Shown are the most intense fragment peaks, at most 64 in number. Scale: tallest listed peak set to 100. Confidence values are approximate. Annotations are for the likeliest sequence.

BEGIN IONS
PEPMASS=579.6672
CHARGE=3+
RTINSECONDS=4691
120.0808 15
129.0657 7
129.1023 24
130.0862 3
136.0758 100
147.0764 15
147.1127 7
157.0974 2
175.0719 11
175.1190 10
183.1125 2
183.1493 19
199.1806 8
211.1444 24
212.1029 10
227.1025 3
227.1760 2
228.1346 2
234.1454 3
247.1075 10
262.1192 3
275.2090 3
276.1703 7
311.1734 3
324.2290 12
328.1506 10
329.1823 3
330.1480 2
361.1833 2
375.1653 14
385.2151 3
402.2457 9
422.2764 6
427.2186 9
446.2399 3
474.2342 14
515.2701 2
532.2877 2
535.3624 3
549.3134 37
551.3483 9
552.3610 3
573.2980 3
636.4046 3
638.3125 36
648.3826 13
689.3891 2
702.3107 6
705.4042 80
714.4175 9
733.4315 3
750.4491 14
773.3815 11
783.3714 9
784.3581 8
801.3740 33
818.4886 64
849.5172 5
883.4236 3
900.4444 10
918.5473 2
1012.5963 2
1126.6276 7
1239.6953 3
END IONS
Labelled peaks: immonium Y = 136.0758 | y1-H2O = 129.1023 | immonium F = 120.0808 | a2 = 147.0764 | y6 = 750.4491 | internal PLI = 324.2290 | b2 = 175.0719 | internal PLIINY = 714.4175 | y9 = 1126.6276 | y1 = 147.1127 | y3 = 422.2764 | y7 = 849.5172 | b4 = 385.2151 | y5 = 636.4046 | y12^2 = 733.4315 | y10 = 1239.6953 | y2 = 275.2090 | internal NTI-H2O = 311.1734 | y4 = 535.3624 | y1-NH3 = 130.0862 | internal NTI = 329.1823 | y8 = 1012.5963
Matches:
- SSPLIINYVNTIFKK [0.99]
Modifications: none; Theoretical neutral mass: 1735.9873 Da; Precursor mass error: -4.3 ppm; Intensity explained: 33%; Bond coverage: 13 of 14; Neutral mass: 1735.980 Da

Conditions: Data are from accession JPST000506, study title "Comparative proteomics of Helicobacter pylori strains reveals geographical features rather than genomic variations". Peptides were produced with trypsin as the protease.